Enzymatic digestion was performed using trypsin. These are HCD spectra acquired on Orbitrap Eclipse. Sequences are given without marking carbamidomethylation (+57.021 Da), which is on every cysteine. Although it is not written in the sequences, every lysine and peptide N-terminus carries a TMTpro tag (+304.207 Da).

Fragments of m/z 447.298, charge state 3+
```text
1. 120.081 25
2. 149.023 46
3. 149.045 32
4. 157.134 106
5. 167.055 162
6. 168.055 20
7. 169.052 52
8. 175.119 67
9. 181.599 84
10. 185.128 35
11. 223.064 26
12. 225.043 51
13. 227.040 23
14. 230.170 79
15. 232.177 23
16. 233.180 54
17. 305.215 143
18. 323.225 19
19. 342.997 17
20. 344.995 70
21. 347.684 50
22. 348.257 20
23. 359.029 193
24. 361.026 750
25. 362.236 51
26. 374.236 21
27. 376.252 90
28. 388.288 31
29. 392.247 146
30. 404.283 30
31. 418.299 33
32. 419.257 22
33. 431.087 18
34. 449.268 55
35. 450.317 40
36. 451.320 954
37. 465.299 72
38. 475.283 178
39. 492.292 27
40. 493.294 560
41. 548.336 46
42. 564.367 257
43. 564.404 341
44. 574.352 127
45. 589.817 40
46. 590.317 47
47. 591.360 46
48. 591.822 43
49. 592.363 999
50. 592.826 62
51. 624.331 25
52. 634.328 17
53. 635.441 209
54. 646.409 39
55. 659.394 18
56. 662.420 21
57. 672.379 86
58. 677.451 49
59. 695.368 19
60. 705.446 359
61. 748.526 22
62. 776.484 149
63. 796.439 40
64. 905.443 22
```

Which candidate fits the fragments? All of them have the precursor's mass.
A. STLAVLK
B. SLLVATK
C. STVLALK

Option: C; peptide: STVLALK. Compare the matched b and y ions: 5 for A, 2 for B and 9 for C.

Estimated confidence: very strong, 98%
Matched peaks: 157.134 internal LA-28 | 185.128 internal LA | 305.215 whole tag | 392.247 b1 | 451.320 y1 | 465.299 a2 | 475.283 b2-18 | 493.294 b2 | 564.367 a3 | 564.404 y2 | 574.352 b3-18 | 592.363 b3 | 635.441 y3 | 677.451 a4 | 705.446 b4 | 748.526 y4 | 776.484 b5